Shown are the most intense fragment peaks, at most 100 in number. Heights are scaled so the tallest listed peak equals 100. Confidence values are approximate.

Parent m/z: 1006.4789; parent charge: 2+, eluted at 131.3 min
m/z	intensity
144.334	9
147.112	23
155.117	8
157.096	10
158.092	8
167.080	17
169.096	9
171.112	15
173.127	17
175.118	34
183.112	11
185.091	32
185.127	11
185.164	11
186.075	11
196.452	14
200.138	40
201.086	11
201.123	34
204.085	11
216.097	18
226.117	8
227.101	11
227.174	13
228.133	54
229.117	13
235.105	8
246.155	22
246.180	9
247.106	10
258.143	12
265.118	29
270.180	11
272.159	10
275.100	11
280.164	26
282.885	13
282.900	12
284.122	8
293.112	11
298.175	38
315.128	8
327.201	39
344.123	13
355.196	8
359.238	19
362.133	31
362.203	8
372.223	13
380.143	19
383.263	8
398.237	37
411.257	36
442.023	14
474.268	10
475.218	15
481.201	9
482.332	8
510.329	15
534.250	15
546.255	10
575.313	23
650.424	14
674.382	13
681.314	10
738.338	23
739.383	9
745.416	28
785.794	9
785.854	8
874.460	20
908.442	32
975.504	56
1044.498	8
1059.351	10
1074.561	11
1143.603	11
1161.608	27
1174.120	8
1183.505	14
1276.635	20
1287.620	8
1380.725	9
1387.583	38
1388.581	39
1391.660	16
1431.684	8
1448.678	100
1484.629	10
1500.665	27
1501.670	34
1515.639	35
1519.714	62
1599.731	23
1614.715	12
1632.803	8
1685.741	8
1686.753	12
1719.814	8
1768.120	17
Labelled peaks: 175.118 is y1 +R; 246.155 is y2 +A; 359.238 is y3 +L; 474.268 is y4 +D; 575.313 is y5 +T; 674.382 is y6 +V; 745.416 is y7 +A; 874.460 is y8 +E; 975.504 is y9 +T; 1161.608 is y11 +SV; 1276.635 is y12 +D; 1391.660 is y13 +D; 1448.678 is y14 +G; 1519.714 is y15 +A; 1632.803 is y16 +L; 1719.814 is y17 +S; 293.112 is b2 +EY; 380.143 is b3 +S; 158.092 is y1-17; 1143.603 is y11-18; 275.100 is b2-18; 362.133 is b3-18; 475.218 is b4-18; 546.255 is b5-18; 265.118 is a2; 272.159 is internal SLA
Likeliest peptide: EYSLAGDDSVTEAVTDLAR, 0.99
Calculated monoisotopic mass: 2010.9382 Da; Error: +2.5 ppm; Explained intensity: 34%; Order not fixed by the main ion series: E1-Y2, S9-V10

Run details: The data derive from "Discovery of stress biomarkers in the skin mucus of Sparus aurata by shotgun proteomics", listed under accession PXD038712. Species of origin: Sparus aurata. Sample conditions: material: skin mucus; treatment: hypoxia. Protease for the digest: trypsin. Note that the instrument was Q Exactive.